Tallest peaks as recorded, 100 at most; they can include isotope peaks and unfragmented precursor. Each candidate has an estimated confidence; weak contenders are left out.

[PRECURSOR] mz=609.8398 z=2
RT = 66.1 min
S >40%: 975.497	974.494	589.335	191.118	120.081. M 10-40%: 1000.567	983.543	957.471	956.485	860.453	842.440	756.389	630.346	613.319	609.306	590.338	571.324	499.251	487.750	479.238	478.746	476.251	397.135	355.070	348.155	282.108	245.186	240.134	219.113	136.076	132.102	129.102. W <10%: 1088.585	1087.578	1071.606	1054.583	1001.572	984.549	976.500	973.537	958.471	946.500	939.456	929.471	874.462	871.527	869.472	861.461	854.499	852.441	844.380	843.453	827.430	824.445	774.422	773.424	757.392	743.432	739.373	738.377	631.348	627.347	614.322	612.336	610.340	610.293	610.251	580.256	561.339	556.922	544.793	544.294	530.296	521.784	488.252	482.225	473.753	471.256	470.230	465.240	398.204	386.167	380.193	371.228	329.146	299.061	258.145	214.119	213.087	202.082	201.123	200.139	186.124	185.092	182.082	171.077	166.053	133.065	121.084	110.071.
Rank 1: FAEKLPSSNLL
Conf.: confident
Next best: n/a
Modifications: none
Molecular formula: C56H91N13O17
Calculated monoisotopic mass: 1217.6656 Da
Explained intensity: 70%
Cleavages seen: 9 of 10
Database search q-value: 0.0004
Protein match: Starch-binding domain-containing protein 1 (STBD1, O95210)
Location: 169-179
Species: Homo sapiens
Residues the ladder does not order: P6-S7
Matched peaks:
y1	132.102
y2	245.186
y6	630.346
y7	743.432
y8	871.527
y9	1000.567
y10	1071.606
b2	219.113
b3	348.155
b4	476.251
b5	589.335
b7	773.424
b8	860.453
b9	974.494
b9^2	487.750
b10	1087.578
b10^2	544.294
y6-H2O	612.336
y6-NH3	613.319
y8-NH3	854.499
y9-NH3	983.543
y10-NH3	1054.583
b5-H2O	571.324
b7-NH3	756.389
b8-H2O	842.440
b9-H2O	956.485
b9-NH3	957.471
b9-H2O^2	478.746
b9-NH3^2	479.238
a2	191.118
a5	561.339
a9	946.500
internal-PS	185.092
internal-SN	202.082
internal-EK-H2O	240.134
internal-EK	258.145
internal-EKL	371.228
internal-PSSN	386.167
internal-PSSNL	499.251
imm F	120.081
imm F+i	121.084
b9^2+i	488.252
b10^2+i	544.793
b5+i	590.338
y6-NH3+i	614.322
y6+i	631.348
b7-NH3+i	757.392
b7+i	774.422
b8+i	861.461
b9-NH3+i	958.471
b9+i	975.497
b9+2i	976.500
y9-NH3+i	984.549
y9+i	1001.572
b10+i	1088.585

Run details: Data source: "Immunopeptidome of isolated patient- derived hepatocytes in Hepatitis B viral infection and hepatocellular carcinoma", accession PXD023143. The sample comes from Homo sapiens. No protease step here; the peptides were measured undigested. Instrument and fragmentation method: Orbitrap Fusion Lumos, HCD.